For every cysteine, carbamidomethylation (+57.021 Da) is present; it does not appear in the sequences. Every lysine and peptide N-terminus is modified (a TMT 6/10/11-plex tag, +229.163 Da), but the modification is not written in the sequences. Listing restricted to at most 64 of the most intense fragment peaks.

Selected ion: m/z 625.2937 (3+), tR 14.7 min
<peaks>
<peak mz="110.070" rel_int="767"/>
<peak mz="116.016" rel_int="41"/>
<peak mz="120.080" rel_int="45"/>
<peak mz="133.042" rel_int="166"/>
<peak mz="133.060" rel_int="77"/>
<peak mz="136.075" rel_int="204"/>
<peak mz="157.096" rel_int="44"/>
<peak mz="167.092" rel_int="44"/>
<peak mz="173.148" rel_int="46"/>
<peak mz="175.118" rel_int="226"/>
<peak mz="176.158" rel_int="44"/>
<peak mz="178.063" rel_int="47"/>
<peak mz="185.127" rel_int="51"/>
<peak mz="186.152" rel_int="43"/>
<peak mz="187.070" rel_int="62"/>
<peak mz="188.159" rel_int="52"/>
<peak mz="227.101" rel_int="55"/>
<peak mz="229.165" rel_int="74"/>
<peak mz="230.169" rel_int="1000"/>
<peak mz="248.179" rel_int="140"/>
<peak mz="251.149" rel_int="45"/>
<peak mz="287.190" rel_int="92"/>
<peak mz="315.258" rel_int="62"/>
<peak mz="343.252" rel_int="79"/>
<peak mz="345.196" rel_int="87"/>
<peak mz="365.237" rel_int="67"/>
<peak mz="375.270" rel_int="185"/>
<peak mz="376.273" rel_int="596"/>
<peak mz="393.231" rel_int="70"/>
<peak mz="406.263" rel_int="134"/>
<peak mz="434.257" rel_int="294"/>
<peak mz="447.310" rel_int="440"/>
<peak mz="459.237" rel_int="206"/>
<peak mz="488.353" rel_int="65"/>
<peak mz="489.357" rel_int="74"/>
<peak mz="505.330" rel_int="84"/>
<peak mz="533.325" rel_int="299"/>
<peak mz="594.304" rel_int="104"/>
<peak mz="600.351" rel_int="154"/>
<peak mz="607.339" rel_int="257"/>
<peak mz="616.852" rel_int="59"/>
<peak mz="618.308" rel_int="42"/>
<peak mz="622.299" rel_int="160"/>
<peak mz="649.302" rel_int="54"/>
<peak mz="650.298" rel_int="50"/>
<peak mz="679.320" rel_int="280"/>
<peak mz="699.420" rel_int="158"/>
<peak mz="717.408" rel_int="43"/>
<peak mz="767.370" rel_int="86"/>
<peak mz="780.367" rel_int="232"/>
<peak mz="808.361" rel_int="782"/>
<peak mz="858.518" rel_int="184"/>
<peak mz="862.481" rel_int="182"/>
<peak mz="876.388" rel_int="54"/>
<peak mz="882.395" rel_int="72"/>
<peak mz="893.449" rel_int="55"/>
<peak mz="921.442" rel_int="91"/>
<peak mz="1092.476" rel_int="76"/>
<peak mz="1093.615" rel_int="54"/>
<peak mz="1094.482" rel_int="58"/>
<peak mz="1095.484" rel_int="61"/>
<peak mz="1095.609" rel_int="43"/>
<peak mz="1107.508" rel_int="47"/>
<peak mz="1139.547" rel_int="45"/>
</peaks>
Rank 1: DNYGELADCCAK
ID confidence: 99%
Not ruled out: none close
Mods: only the fixed ones
Chemical formula: C72[13C]8H126N18[15N]2O27S2
Calculated mass: 1872.8752 Da
Bonds covered: 11 of 11
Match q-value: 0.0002
Neutral mass: 1872.859 Da
Order not shown by the fragments: none
Matched peaks: {"imm(C(cam))": 133.042, "imm(Y)": 136.075, "tag ion": 230.169, "b1": 345.196, "y1": 376.273, "y2": 447.310, "b2": 459.237, "a3": 594.304, "y3": 607.339, "b3": 622.299, "b4": 679.320, "y4": 767.370, "a5": 780.367, "b5": 808.361, "y5": 882.395, "a6": 893.449, "b6": 921.442, "b8": 1107.508}

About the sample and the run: Digest: trypsin. Ion dissociation was performed by HCD.